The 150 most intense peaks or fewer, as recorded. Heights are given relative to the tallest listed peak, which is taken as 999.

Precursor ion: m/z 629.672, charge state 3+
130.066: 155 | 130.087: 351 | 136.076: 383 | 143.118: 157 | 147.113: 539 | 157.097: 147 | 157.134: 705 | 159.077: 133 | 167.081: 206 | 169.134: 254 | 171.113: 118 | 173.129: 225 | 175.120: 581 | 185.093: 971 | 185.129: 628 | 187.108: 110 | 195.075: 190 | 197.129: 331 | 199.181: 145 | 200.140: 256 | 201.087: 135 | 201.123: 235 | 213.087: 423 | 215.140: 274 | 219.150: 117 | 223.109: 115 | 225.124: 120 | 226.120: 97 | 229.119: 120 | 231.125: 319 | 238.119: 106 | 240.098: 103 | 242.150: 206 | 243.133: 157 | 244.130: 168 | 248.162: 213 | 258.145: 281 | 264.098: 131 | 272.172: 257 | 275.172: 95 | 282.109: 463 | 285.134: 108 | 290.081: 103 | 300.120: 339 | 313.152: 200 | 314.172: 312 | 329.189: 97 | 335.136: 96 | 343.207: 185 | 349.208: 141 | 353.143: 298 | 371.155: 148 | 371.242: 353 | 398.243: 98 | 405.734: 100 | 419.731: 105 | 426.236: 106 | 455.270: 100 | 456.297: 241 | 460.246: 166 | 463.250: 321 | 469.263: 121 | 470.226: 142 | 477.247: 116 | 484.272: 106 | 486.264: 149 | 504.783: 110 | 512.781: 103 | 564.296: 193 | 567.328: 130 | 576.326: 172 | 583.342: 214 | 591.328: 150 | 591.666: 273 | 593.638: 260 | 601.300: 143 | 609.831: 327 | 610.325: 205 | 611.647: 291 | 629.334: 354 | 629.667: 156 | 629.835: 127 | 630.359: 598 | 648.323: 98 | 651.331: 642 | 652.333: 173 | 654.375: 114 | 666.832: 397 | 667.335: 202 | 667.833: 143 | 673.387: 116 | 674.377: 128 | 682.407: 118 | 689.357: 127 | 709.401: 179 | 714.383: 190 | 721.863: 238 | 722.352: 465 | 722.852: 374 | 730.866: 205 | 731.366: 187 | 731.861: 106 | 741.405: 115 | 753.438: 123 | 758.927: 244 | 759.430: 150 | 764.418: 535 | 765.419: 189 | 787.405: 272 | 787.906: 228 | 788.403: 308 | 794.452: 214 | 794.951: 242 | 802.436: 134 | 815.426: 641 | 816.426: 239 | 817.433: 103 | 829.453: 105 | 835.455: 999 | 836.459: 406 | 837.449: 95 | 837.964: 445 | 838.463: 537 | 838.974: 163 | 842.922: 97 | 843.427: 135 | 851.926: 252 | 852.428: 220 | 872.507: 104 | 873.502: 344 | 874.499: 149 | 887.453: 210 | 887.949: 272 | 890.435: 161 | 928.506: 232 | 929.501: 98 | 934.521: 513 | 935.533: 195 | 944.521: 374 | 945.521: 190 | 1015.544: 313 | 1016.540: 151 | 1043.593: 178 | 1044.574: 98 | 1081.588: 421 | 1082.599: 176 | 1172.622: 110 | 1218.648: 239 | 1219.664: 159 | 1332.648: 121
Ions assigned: 147.113 [y1 +K], 248.162 [y2 +T], 349.208 [y3 +T], 463.250 [y4 +N], 564.296 [y5 +T], 651.331 [y6 +S], 764.418 [y7 +L], 835.455 [y8 +A], 934.521 [y9 +V], 1081.588 [y10 +F], 1218.648 [y11 +H], 609.831 [y11 2+], 709.401 [y13 2+ +AK], 758.927 [y14 2+ +V], 794.452 [y15 2+ +A], 837.964 [y16 2+ +S], 591.328 [y17 3+ +P], 213.087 [b2 +DP], 300.120 [b3 +S], 371.155 [b4 +A], 470.226 [b5 +V], 477.247 [b9 2+], 130.087 [y1-NH3], 829.453 [y16-NH3 2+], 195.075 [b2-H2O], 282.109 [b3-H2O], 353.143 [b4-H2O], 788.403 [b8-H2O], 610.325 [b12-NH3 2+], 185.093 [a2], 629.667 [precursor 3+], 242.150 [internal AVA], 258.145 [internal SAV], 426.236 [internal PSAVA], 591.666 [y17 3+ 13C], 652.333 [y6 13C], 759.430 [y14 2+ 13C], 765.419 [y7 13C], 794.951 [y15 2+ 13C], 836.459 [y8 13C], 838.463 [y16 2+ 13C], 935.533 [y9 13C], 1082.599 [y10 13C]
Proposed peptide: DPSAVAKHFVALSTNTTK
Confidence: confident, 99%
Chemical formula: C83H135N23O27; Monoisotopic mass: 1885.9898 Da; Organism: Homo sapiens; Precursor neutral mass: 1885.994 Da; Stretches of unproven order: A6-K7
Looks chimeric with: LAELQC(+57.02)EVAALREEQK, 3+, precursor 629.66. Ions: 185.129 [b2], 275.172 [y2], 314.172 [b3], 689.357 [y5], 944.521 [y8], 1043.593 [y9], 1172.622 [y10]

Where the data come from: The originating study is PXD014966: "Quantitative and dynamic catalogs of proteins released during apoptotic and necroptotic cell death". This sample is of Homo sapiens origin. Experimental condition: treatment: vehicle (DMSO); time: 7 h; method: label-free. Protein cleavage by trypsin. Fragmented by HCD.